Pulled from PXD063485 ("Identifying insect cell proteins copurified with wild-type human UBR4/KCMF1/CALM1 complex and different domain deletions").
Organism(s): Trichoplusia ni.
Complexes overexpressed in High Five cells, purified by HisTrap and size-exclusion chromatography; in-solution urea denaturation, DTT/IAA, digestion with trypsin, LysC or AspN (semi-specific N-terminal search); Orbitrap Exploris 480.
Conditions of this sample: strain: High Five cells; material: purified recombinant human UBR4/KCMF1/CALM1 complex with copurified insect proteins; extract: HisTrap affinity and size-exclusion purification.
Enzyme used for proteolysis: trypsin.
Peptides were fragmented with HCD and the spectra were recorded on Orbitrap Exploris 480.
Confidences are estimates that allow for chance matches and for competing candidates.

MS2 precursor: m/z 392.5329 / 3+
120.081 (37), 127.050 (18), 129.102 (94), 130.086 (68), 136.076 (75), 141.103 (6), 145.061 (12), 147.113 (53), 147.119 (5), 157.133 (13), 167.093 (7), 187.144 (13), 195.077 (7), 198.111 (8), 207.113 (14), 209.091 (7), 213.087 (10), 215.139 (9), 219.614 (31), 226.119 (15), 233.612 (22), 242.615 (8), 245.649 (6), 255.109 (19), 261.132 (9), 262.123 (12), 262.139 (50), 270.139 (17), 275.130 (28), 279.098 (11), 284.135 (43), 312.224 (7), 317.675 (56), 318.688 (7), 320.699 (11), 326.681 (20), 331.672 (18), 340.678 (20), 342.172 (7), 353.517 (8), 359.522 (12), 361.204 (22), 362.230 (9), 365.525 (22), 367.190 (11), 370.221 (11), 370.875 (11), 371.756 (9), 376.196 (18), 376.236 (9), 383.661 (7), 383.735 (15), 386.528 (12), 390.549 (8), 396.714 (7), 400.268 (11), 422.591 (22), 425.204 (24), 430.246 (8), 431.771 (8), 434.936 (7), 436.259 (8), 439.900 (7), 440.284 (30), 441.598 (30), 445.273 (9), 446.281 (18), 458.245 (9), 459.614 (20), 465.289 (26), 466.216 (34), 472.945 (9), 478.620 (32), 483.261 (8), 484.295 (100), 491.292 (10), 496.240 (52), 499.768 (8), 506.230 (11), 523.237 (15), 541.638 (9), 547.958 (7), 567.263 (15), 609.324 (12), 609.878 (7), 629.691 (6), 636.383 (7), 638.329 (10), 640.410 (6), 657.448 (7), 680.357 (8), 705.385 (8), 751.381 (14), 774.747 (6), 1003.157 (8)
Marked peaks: 147.11 is y1 +K; 262.14 is y2 +D; 425.20 is y3 +Y; 496.24 is y4 +A; 609.32 is y5 +L; 466.22 is b3 +DRH(+57.02); 233.61 is b3 2+; 567.26 is b4 +T; 284.14 is b4 2+; 340.68 is b5 2+ +L; 751.38 is b6 +A; 376.20 is b6 2+; 129.10 is y1-H2O; 130.09 is y1-NH3; 255.11 is b2-NH3; 275.13 is b4-H2O 2+; 331.67 is b5-H2O 2+; 367.19 is b6-H2O 2+; 386.53 is precursor-H2O 3+; 136.08 is Imm-Y
Match: DRH(+57.02)TLAYDK (0.75); or another sequence or form (0.25)